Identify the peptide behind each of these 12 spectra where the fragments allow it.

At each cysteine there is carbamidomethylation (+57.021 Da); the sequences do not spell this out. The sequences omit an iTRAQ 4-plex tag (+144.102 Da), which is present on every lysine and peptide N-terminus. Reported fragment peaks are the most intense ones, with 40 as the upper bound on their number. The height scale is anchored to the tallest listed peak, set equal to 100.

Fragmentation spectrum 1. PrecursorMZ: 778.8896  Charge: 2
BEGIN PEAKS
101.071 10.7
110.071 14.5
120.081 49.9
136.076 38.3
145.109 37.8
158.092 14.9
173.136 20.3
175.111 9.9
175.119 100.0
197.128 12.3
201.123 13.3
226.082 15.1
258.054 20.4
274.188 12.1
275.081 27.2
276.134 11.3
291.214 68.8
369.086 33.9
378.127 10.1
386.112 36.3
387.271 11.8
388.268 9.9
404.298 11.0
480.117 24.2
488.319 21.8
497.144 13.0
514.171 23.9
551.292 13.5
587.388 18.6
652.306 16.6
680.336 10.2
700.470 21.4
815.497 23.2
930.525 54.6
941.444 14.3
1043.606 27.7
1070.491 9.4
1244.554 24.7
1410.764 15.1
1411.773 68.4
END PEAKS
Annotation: -
Peptide: unidentified

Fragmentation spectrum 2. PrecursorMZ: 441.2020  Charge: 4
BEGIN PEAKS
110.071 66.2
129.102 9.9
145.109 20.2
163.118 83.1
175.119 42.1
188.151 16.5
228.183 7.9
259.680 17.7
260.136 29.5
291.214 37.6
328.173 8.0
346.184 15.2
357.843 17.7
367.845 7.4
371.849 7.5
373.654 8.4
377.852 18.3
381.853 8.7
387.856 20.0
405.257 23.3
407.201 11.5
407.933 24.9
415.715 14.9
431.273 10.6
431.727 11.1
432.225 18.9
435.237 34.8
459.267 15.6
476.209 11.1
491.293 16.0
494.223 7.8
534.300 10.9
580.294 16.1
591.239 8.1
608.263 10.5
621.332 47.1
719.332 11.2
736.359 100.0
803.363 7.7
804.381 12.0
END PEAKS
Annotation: -
Peptide: unknown

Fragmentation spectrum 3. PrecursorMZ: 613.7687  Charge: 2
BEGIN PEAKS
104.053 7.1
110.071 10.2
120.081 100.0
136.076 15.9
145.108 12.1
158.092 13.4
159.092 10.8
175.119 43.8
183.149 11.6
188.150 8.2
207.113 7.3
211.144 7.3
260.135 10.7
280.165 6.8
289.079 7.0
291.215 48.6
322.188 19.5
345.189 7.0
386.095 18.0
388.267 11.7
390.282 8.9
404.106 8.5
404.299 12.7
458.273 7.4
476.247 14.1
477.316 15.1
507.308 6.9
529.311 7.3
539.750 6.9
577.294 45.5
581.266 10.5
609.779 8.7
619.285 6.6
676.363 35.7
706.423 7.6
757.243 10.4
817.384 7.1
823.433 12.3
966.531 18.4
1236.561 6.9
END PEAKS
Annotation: -
Peptide: none found

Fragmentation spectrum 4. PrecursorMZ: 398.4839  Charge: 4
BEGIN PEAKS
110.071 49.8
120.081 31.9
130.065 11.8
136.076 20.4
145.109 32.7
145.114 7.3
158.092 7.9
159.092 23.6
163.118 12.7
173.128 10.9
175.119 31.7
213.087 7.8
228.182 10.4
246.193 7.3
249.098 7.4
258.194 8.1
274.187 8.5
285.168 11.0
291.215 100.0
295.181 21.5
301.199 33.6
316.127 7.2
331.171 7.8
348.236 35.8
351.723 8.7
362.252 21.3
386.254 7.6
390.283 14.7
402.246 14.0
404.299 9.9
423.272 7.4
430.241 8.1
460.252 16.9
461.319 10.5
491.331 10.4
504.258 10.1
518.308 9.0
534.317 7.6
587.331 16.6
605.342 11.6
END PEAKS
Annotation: 291.215 is y_1 +K, 348.236 is y_2 +G, 534.317 is y_3 +W, 460.252 is b_3 +TVD, 423.272 is b_5²⁺ +LK, 274.187 is y_1-NH3, 159.092 is immonium W, 145.109 is intact tag
Peptide: TVDLKPDWGK, more likely than not, 65%; alternatively something else, less likely, 35%

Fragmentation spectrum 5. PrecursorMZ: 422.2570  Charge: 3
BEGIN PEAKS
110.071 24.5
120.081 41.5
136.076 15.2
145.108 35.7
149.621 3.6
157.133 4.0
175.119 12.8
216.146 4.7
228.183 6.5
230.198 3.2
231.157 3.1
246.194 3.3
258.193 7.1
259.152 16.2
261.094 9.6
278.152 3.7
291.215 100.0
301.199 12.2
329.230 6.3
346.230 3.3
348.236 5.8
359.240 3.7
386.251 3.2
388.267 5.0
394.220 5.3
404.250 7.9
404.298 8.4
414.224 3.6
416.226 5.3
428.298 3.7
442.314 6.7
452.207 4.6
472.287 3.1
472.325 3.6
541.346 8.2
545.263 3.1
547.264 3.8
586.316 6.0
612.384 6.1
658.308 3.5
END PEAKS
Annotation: -
Peptide: no reliable match

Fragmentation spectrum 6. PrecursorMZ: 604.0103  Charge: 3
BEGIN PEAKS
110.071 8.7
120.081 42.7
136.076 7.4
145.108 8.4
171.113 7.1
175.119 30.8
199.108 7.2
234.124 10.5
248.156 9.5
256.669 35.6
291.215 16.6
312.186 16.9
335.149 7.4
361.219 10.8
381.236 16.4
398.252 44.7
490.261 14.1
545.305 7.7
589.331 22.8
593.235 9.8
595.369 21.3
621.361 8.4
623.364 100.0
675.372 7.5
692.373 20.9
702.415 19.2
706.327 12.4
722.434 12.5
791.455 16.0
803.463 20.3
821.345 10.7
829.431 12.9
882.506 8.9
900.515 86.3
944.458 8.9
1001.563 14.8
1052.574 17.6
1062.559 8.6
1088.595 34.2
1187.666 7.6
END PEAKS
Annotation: -
Peptide: unknown

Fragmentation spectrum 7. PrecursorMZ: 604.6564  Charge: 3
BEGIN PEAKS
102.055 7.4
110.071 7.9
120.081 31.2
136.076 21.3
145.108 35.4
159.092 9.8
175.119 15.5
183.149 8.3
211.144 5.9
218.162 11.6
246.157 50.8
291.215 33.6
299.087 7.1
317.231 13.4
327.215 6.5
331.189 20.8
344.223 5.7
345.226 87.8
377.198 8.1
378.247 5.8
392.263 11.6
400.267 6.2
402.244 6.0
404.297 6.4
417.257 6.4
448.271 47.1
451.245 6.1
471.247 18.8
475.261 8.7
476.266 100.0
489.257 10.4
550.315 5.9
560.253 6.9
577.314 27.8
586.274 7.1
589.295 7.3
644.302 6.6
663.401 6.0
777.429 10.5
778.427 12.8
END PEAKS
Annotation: -
Peptide: no reliable match

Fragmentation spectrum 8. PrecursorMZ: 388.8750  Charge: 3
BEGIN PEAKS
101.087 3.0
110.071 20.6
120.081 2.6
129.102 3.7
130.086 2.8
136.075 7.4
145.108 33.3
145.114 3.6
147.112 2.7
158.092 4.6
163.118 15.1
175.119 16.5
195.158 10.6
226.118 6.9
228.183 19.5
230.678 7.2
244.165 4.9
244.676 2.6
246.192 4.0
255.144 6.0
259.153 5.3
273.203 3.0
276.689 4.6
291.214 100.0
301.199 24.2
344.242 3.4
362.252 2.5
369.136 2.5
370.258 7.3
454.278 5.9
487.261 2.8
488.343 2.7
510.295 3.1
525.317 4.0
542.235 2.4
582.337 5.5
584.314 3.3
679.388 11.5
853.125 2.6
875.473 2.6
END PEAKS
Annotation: -
Peptide: no reliable match

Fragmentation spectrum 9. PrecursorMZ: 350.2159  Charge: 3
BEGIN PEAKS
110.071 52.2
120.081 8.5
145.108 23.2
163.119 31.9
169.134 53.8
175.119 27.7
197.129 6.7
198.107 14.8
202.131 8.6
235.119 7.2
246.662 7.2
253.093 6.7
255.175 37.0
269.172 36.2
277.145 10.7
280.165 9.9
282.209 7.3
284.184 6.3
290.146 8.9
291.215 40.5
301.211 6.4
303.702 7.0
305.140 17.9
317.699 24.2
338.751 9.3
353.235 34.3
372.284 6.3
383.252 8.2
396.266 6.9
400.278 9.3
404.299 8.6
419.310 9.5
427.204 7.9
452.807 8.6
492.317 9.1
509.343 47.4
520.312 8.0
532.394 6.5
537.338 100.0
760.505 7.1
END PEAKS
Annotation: -
Peptide: not identified

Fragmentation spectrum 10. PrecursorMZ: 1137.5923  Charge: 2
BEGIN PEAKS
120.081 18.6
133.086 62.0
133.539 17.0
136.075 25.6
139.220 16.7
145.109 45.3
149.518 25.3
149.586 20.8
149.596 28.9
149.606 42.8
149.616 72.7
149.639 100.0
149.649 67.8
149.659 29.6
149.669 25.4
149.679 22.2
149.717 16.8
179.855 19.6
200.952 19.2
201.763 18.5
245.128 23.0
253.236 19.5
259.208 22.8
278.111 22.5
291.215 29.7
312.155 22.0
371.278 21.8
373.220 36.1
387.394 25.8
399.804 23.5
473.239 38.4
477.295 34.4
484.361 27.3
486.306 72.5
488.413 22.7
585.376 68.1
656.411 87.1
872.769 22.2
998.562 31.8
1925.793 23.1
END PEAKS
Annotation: -
Peptide: no peptide assigned

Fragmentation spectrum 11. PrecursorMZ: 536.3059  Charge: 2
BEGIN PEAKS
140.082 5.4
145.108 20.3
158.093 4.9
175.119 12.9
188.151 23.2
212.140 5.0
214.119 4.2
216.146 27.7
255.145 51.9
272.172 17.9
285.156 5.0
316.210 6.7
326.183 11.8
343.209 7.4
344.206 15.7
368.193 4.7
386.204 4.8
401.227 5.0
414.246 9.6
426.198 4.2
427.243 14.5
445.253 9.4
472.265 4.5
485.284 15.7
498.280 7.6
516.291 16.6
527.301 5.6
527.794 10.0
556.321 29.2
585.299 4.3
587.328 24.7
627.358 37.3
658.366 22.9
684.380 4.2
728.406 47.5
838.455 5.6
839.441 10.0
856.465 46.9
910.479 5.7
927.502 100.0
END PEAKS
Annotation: 175.119 is y_1 +R, 414.246 is y_4 +PAA, 485.284 is y_5 +A, 556.321 is y_6 +A, 627.358 is y_7 +A, 856.465 is y_10 +SAA, 216.146 is b_1 +A, 445.253 is b_4 +SAA, 516.291 is b_5 +A, 587.328 is b_6 +A, 658.366 is b_7 +A, 158.093 is y_1-NH3, 838.455 is y_10-H2O, 839.441 is y_10-NH3, 427.243 is b_4-H2O, 498.280 is b_5-H2O, 188.151 is a_1, 527.301 is prec-H2O²⁺, 527.794 is prec-NH3²⁺, 214.119 is AAA internal, 285.156 is AAAA internal, 145.108 is intact tag
Peptide: ASAAAAAPAAR, highly likely, 90%
Elemental formula: C42[13C]3H78N15[15N]O14
Error: +1.7 ppm
Intensity explained: 54%
Bond coverage: 6 of 10

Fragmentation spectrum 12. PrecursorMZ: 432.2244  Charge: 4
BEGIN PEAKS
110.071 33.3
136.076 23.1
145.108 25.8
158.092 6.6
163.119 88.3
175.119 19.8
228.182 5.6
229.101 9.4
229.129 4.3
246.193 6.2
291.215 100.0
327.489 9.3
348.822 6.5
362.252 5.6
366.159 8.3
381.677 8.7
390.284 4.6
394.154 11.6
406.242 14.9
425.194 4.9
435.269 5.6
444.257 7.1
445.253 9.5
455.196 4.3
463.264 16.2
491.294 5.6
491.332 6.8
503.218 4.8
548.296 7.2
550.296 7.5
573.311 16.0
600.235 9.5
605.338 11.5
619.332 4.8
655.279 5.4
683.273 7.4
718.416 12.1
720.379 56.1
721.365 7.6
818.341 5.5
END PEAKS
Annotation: -
Peptide: none found

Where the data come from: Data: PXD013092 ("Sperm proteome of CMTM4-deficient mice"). Source species: Mus musculus. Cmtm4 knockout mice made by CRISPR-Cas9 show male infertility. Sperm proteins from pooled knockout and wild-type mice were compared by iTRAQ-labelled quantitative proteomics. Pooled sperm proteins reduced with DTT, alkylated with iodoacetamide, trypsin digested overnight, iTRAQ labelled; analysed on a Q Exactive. Recorded for this sample: material: sperm; itraq mix: Cmtm4 knockout and wild type. The protein sample was treated with trypsin for digestion. These spectra were measured on Q Exactive.